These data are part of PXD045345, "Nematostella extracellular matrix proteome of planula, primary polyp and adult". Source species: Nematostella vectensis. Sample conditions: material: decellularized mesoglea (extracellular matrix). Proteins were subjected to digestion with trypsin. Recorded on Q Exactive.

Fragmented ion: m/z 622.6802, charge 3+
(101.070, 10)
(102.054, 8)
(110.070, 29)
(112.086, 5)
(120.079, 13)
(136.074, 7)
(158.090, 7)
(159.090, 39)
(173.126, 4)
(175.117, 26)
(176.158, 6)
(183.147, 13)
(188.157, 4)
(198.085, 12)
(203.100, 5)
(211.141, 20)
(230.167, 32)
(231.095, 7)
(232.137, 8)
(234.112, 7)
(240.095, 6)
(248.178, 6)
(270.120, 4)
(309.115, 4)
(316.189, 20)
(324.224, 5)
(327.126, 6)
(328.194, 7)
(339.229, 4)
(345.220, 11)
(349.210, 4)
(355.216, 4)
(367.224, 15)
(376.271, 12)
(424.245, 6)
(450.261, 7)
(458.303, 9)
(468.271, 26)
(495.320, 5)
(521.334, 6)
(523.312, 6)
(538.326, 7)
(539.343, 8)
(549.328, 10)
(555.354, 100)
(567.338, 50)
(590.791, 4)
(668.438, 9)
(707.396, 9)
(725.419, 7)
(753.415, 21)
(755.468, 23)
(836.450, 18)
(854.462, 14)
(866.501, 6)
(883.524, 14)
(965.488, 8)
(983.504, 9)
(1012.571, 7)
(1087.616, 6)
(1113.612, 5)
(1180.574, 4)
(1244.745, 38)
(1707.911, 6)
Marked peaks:
175.117 y1
232.137 y2
345.220 y3
458.303 y4
555.354 y5
668.438 y6
755.468 y7
883.524 y8
1012.571 y9
1113.612 y10
367.224 b1
468.271 b2
567.338 b3
753.415 b4
854.462 b5
983.504 b6
158.090 y1-NH3
328.194 y3-NH3
538.326 y5-NH3
866.501 y8-NH3
450.261 b2-H2O
549.328 b3-H2O
836.450 b5-H2O
965.488 b6-H2O
1180.574 b8-H2O
590.791 b8-H2O 2+
339.229 a1
539.343 a3
725.419 a4
183.147 internal IP-CO
203.100 internal TE-CO
211.141 internal IP
231.095 internal TE
324.224 internal IPL
101.070 imm. Q
102.054 imm. E
110.070 imm. H
112.086 imm. R-NH3
159.090 imm. W
230.167 cleaved tag
Top hit: [TMT6plex]-HTVWTEQSIPLLGR
Match confidence: very strong
Mods: a TMT 6/10/11-plex tag on the N-terminus; Share of listed intensity explained: 76%; Cleavages seen: 13 of 13; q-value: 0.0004; From protein: Uncharacterized protein (NEMVEDRAFT_v1g122238, A7SL42); Protein positions: 120-133; Species: Nematostella vectensis